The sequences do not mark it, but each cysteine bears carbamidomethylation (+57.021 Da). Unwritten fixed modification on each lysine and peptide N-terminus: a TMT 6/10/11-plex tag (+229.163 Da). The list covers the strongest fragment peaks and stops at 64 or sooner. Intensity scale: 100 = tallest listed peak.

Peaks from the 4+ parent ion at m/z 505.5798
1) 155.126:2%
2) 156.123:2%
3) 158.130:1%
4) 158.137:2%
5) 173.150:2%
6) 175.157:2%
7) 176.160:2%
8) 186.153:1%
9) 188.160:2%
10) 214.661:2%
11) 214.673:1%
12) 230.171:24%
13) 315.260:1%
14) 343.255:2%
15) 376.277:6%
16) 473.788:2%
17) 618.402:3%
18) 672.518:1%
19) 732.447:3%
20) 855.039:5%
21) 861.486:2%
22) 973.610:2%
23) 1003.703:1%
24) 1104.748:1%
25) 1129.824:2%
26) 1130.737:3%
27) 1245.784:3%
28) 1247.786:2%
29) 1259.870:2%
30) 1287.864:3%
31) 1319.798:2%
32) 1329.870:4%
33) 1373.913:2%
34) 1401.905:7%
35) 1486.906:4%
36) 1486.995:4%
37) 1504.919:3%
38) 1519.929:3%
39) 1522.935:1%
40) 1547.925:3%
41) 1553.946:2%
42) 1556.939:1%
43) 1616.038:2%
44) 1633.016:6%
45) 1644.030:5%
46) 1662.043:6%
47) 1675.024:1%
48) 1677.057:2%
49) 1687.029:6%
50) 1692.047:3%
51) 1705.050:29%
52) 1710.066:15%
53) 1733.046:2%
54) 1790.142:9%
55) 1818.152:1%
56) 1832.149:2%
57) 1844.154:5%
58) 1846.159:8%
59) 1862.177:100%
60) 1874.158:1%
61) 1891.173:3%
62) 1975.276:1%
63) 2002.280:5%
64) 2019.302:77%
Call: LKTKENLEK (confidence 0.90)
PTMs: only the fixed ones | Elemental formula: C80[13C]16H167N17[15N]4O24 | Theoretical neutral mass: 2018.2911 Da | Cleavages seen: 6 of 8 | Organism: Homo sapiens | Measured neutral mass: 2018.290 Da | Order not shown by the fragments: T3-K4, L7-E8
Interpreted peaks:
mz,ion
230.171,intact tag
315.260,a1
343.255,b1
376.277,y1
618.402,y3
672.518,a2
732.447,y4
861.486,y5
1259.870,a5
1287.864,b5
1319.798,y7
1373.913,a6
1401.905,b6
1616.038,a8
1644.030,b8
1677.057,y8
2019.302,precursor

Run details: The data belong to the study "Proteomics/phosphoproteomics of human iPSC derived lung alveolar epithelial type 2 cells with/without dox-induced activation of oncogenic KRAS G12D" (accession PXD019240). Taxonomy: Homo sapiens. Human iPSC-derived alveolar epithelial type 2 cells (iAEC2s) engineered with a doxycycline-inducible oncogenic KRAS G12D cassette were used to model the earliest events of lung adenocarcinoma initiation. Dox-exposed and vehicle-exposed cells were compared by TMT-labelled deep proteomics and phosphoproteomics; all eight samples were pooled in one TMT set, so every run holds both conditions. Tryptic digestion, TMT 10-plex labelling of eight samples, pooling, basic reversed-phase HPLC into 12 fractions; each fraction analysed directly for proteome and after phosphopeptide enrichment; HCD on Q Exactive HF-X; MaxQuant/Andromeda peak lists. Digestion protease: trypsin. Run on Q Exactive HF-X. Fragments with a clear isotope pattern were recalculated as singly charged ions.